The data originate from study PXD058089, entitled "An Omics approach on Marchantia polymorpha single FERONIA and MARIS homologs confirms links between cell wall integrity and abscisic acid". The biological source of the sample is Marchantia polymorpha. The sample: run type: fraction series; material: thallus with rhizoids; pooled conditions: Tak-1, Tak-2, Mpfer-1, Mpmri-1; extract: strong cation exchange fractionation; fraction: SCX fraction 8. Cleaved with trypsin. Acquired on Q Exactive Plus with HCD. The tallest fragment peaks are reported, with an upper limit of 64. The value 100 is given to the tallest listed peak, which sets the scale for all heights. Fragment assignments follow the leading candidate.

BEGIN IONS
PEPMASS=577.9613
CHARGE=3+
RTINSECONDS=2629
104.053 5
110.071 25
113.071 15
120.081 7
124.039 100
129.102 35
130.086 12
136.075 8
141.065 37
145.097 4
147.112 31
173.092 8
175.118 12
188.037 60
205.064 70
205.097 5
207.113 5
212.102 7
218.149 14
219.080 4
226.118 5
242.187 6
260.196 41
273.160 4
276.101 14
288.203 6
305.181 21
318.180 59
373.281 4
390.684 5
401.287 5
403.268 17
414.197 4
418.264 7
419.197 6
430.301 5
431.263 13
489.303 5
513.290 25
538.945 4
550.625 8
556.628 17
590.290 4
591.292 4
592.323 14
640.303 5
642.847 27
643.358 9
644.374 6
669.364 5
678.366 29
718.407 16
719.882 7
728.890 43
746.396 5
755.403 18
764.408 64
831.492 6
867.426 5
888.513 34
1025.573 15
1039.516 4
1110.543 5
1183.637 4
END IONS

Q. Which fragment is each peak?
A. 104.053: immonium M; 110.071: immonium H; 129.102: y1-H2O+; 130.086: y1-NH3+; 141.065: b2-CH4SO+; 145.097: AT-CO internal; 147.112: y1+; 173.092: AT internal; 205.064: b2+; 212.102: b3-CH4SO+; 218.149: y2+; 219.080: M[Oxidation]A internal; 276.101: b3+; 305.181: y3+; 418.264: y4+; 489.303: y5+; 513.290: y11++; 556.628: prec-CH4SO+++; 592.323: y13++; 642.847: y14++; 669.364: y15-H2O++; 678.366: y15++; 718.407: y8+; 719.882: y16-H2O++; 728.890: y16++; 755.403: y17-H2O++; 764.408: y17++; 831.492: y9+; 888.513: y10+; 1025.573: y11+; 1183.637: y13+

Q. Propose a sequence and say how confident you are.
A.
1) GM[Oxidation]ATATSAHGLGTAALSAK - firm

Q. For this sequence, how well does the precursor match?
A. By calculation the m/z is 577.9613, which means an error of 0.0 ppm.